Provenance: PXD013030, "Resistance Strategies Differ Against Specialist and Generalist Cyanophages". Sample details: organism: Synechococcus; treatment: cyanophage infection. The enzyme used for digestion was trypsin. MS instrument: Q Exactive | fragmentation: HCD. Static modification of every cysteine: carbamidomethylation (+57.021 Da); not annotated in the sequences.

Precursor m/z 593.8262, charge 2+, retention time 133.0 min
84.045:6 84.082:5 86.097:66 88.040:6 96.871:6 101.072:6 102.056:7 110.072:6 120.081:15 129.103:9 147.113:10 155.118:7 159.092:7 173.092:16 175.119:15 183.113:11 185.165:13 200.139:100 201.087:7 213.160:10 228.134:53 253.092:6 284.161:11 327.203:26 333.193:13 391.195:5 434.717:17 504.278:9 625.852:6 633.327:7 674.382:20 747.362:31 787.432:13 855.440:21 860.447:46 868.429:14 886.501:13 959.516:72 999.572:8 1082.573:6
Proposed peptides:
* NIVLNEISER | 99%
Modified residues: none
Formula: C50H87N15O18
Intensity explained: 64%
Neutral mass: 1185.638 Da
Fragment annotation:
200.139  a2
959.516  y8
86.097  imm L/I
228.134  b2
860.447  y7
747.362  y6
327.203  b3
175.119  y1
185.165  int(IV-CO)
213.160  int(IV)
504.278  y4
102.056  imm E
84.045  imm E-H2O
391.195  y3